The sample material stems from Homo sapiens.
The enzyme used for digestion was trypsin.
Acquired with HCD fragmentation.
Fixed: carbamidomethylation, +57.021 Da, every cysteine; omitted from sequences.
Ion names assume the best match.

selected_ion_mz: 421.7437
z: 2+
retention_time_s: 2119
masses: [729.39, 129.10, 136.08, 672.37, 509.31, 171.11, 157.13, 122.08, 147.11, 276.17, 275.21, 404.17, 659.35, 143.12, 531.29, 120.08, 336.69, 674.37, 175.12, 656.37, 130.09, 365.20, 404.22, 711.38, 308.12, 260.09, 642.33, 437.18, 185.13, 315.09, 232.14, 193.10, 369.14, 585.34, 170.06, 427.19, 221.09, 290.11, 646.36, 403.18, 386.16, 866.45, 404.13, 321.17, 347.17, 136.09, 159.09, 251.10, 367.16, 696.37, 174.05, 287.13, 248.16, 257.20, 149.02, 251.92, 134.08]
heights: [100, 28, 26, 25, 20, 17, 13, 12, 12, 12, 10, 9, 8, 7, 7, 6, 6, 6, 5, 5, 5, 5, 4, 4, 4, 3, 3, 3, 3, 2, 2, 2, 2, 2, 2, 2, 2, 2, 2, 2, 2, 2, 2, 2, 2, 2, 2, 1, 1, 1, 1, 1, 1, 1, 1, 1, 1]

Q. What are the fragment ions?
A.
- imm(F), 120.08
- y1-H2O, 129.10
- y1-NH3, 130.09
- imm(Y), 136.08
- a2, 143.12
- y1, 147.11
- b2, 171.11
- internal GY-CO, 193.10
- internal GY, 221.09
- internal YS, 251.10
- y2-H2O, 257.20
- y2, 275.21
- internal FK, 276.17
- y5 2+, 336.69
- y6 2+, 365.20
- y4, 509.31
- y5, 672.37
- b6, 696.37
- y6-H2O, 711.38
- y6, 729.39

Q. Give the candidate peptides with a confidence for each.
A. IGYSFKK (confidence 98%)

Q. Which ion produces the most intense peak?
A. What appears at m/z 729.39 is y6, namely the last 6 residues (GYSFKK), charge 1+.

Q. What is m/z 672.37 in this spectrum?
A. m/z 672.37 is assigned as y5, that is, the last 5 residues (YSFKK), charge 1+.

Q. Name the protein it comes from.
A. U3 small nucleolar RNA-associated protein 6 homolog (UTP6, Q9NYH9), residues 75 to 81.